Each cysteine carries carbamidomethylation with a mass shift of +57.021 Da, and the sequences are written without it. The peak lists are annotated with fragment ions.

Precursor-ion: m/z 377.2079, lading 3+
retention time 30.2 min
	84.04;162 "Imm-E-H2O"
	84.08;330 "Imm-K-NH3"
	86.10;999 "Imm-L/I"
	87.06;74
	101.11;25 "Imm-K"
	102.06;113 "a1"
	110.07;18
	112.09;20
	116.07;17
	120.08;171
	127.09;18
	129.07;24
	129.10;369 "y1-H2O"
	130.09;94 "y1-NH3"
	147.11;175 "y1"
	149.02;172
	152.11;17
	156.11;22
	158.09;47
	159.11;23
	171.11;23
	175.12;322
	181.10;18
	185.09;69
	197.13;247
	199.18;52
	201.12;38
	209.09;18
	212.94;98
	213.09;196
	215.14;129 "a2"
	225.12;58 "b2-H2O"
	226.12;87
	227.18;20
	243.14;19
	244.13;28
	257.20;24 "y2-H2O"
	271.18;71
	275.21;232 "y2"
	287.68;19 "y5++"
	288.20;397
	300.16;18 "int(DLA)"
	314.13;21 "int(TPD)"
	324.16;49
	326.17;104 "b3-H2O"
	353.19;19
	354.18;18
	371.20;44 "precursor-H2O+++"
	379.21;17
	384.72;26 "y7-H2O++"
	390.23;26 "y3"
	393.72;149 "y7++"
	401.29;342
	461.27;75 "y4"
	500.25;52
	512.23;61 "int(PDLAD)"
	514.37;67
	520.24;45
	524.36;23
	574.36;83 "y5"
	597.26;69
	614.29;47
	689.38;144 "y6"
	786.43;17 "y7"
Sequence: ELTPDLADKK
Reliability: firm, 99%
Formula: C49H84N12O18
Monoisotopic mass: 1128.6027 Da
Precursor error: -0.7 ppm
Intensity explained: 53%
Bonds covered: 7 of 9
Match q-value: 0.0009
Protein match: Aspartate--tRNA ligase, cytoplasmic (DPMN_074193, A0A9D3YEV3)
Position in protein: 77-86
Neutral mass: 1128.602 Da

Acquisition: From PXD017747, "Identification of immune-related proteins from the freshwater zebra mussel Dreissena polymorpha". The material is from Dreissena polymorpha. Proteins were cut into peptides with trypsin. Mass spectrometer used: Q Exactive HF.